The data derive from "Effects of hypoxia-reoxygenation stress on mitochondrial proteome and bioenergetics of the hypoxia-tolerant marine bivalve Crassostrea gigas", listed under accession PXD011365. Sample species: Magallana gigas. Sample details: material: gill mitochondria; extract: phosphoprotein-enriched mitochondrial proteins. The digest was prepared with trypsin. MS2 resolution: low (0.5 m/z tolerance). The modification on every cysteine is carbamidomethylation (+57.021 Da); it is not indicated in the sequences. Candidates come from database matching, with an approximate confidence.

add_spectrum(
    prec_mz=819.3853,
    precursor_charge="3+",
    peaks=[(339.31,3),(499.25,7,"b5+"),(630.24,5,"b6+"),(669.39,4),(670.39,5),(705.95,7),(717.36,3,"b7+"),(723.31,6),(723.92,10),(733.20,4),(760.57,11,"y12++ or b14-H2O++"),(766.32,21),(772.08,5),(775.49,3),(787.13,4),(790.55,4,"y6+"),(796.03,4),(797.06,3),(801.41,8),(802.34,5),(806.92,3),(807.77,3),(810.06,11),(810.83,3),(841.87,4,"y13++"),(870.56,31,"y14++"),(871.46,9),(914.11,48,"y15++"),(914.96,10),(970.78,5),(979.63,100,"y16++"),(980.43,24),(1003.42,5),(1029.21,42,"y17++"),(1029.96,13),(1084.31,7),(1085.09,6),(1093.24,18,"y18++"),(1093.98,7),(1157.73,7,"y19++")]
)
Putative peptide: AAEQVMSGYCIQQAEKEKEEK (90%)
Molecular formula: C102H166N28O38S2 | Mass error: -0.8 ppm | Share of listed intensity explained: 59% | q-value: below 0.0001 | Precursor neutral mass: 2455.134 Da | Residues whose order the peaks leave open: Y9-E15, K16-K21